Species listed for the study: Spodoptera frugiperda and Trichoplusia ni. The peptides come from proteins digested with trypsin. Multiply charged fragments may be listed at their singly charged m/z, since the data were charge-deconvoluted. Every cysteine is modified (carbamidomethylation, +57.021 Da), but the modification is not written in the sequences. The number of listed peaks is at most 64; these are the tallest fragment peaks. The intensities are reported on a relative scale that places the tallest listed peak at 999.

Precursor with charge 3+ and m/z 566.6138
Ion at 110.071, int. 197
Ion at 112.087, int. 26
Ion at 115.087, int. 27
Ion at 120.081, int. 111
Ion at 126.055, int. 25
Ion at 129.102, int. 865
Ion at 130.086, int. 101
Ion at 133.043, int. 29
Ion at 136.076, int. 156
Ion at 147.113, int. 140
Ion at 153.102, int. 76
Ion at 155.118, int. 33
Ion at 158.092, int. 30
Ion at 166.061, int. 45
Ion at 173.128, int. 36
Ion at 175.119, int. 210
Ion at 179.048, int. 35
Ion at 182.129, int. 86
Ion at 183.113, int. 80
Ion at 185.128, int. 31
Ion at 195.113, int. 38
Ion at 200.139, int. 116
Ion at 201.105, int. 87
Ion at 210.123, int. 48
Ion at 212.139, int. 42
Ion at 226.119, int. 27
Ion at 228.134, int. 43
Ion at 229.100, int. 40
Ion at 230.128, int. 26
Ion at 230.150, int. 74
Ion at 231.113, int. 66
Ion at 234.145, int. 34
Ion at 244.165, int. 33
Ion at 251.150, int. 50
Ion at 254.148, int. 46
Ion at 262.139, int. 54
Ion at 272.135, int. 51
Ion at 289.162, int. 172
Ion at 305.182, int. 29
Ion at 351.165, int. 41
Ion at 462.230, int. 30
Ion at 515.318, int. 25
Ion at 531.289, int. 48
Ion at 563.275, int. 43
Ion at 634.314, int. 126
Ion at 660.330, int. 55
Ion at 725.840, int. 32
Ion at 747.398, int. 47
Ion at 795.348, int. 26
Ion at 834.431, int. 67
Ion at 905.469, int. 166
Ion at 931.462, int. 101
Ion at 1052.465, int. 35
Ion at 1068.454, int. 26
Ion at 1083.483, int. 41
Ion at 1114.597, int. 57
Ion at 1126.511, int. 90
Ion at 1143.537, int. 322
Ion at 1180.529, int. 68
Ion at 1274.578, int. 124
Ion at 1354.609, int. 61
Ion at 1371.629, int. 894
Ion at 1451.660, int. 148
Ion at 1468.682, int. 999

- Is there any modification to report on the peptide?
  No modifications to list.

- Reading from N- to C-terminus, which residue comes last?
  It is arginine (R).

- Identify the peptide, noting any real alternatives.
  TKPPMPDRDELENR [firm]

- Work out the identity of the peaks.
  112.087	imm R-NH3
158.092	y1-NH3
175.119	y1
195.113	int PP
201.105	int PM-CO
212.139	b2-H2O
229.100	int PM
230.150	b2
272.135	y2-NH3
289.162	y2
531.289	y4
660.330	y5
725.840	y12-H2O^2
905.469	b8-H2O
931.462	y7
1126.511	y9-NH3
1143.537	y9
1274.578	y10
1354.609	y11-NH3
1371.629	y11
1451.660	y12-NH3
1468.682	y12

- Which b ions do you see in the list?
  b2.

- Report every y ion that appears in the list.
  y1, y2, y4, y5, y7, y9, y10, y11 and y12.

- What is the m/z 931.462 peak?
  Peak m/z 931.462 -> y7: the last 7 residues (RDELENR), charge 1+.